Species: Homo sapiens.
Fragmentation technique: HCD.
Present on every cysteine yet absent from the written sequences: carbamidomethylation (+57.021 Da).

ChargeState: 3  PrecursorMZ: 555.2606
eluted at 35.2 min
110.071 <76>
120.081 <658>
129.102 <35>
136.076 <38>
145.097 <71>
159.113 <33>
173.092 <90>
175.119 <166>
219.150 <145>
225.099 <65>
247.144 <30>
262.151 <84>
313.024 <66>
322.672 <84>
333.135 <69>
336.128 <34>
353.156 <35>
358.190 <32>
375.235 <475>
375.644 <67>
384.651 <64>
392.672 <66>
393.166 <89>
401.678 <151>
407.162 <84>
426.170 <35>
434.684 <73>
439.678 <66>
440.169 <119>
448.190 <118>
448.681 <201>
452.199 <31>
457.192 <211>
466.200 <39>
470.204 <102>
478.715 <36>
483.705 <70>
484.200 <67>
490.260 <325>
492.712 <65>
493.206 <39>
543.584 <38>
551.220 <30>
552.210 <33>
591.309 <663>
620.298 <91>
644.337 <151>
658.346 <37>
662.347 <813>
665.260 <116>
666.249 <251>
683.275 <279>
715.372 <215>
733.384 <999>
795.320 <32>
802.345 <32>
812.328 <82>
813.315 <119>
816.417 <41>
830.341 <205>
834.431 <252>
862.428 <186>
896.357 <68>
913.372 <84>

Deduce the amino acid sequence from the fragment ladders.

Charge 3+ and m/z 555.2606 put the neutral mass of the precursor at 1662.760 Da.

Series: y; read from: C-terminus; start: water plus a proton (19.018):
y1 175.119: +156.101 = R
y2 262.151: +87.032 = S
y3 375.235: +113.084 = L/I
y4 490.260: +115.025 = D
y5 591.309: +101.049 = T
y6 662.347: +71.038 = A
y7 733.384: +71.037 = A
y8 834.431: +101.047 = T
The last y ion falls 829.34 short of MH+, which corresponds to a gap, not read here

b ladder, read from the N-terminal end, beginning with a proton (1.007):
b ion 353.156: +352.149 = a gap, not read here
b ion 683.275: +330.119 = a gap, not read here
b ion 830.341: +147.066 = F

Result: (352.149 Da)(330.119 Da)FTAATDLSR, incomplete where a mass is shown. I and L are not distinguished.

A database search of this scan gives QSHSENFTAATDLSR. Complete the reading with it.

352.149 Da is QSH, whose residues add up to 352.150.
330.119 Da is SEN, whose residues add up to 330.118.
Whole peptide: calculated 1662.760 Da, measured 1662.760.

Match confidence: confident
Identified fragments:
Imm-H	110.071
Imm-F	120.081
internal TA-CO	145.097
internal TA	173.092
y1	175.119
internal SH	225.099
y2	262.151
y6-H2O 2+	322.672
b6-H2O 2+	333.135
b3-NH3	336.128
b3	353.156
y7-H2O 2+	358.190
y3	375.235
b7-NH3 2+	407.162
b8-H2O 2+	457.192
b8 2+	466.200
y4	490.260
b9-H2O 2+	492.712
b9-NH3 2+	493.206
b5-H2O	551.220
b5-NH3	552.210
y5	591.309
y6-H2O	644.337
y6	662.347
b6-H2O	665.260
b6-NH3	666.249
b6	683.275
y7-H2O	715.372
y7	733.384
a7	802.345
b7-H2O	812.328
b7-NH3	813.315
y8-H2O	816.417
b7	830.341
y8	834.431
b8-H2O	913.372